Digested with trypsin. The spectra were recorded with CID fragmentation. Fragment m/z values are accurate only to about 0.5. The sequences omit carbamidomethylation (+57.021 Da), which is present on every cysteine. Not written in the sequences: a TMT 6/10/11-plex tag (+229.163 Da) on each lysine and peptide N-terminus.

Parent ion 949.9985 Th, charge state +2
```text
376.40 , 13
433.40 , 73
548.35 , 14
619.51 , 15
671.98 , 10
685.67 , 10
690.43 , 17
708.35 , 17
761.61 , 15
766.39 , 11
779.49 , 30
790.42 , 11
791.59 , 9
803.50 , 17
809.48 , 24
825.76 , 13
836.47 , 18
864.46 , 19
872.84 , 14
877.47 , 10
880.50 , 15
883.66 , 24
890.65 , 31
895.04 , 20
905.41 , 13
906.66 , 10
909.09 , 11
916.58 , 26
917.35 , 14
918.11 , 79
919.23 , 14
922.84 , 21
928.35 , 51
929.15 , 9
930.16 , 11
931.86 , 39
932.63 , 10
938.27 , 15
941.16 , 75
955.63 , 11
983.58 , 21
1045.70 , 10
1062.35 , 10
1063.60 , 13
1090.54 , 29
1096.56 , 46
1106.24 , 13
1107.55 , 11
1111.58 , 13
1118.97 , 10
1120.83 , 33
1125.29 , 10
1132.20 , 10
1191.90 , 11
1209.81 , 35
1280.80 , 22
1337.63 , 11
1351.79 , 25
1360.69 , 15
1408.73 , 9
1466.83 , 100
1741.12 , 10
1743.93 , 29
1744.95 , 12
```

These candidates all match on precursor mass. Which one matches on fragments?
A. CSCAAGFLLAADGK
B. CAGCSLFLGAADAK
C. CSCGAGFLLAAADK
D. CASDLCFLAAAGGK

A fits best.

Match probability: 99%
Peak labels:
376.40 → y1
433.40 → y2
548.35 → y3
619.51 → y4
690.43 → y5 or b4-H2O
708.35 → b4
761.61 → b5-H2O
779.49 → b5
803.50 → y6
836.47 → b6
916.58 → y7
941.16 → parent-H2O²⁺
983.58 → b7
1045.70 → y8-H2O
1063.60 → y8
1096.56 → b8
1120.83 → y9
1191.90 → y10
1209.81 → b9
1280.80 → b10
1351.79 → b11
1466.83 → b12